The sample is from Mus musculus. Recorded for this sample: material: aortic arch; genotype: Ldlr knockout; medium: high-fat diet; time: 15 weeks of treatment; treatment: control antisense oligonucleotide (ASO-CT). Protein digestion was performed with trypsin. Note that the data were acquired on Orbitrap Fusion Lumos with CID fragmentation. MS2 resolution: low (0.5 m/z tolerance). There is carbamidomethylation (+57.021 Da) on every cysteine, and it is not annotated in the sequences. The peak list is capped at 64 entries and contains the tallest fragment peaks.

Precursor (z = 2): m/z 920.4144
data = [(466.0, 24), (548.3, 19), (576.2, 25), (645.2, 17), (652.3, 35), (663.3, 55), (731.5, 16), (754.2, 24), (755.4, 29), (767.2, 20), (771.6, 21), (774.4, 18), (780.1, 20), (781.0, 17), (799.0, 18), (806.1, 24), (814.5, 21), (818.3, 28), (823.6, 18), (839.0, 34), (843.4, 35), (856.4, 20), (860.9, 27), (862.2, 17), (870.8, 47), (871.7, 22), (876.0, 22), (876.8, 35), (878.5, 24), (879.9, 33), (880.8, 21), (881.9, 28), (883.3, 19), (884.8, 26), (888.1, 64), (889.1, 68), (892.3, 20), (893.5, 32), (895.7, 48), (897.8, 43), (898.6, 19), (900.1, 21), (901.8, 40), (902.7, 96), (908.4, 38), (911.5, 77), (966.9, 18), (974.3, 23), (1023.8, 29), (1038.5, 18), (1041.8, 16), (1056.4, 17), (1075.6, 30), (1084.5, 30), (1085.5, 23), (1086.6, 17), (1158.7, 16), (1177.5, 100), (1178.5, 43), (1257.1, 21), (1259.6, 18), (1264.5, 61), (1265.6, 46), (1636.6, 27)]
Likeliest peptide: FGSFHSPALEDADFDGK
Confidence: very high
PTMs: none
Molecular formula: C83H114N20O28
Intensity explained: 30%
Protein match: EH domain-containing protein 2 (Ehd2, Q8BH64)
Residues the ladder does not order: F1-G2, S3-H5, P7-E10, F14-D15, G16-K17
Labelled peaks:
466.0: y4+
548.3: a5+
576.2: b5+
645.2: b6-H2O+
652.3: y6+
663.3: b6+
767.2: y7+
818.3: y15++
911.5: precursor-H2O++
1177.5: y11+
1178.5: y11+ isotope
1259.6: b12+
1264.5: y12+
1265.6: y12+ isotope
1636.6: b15+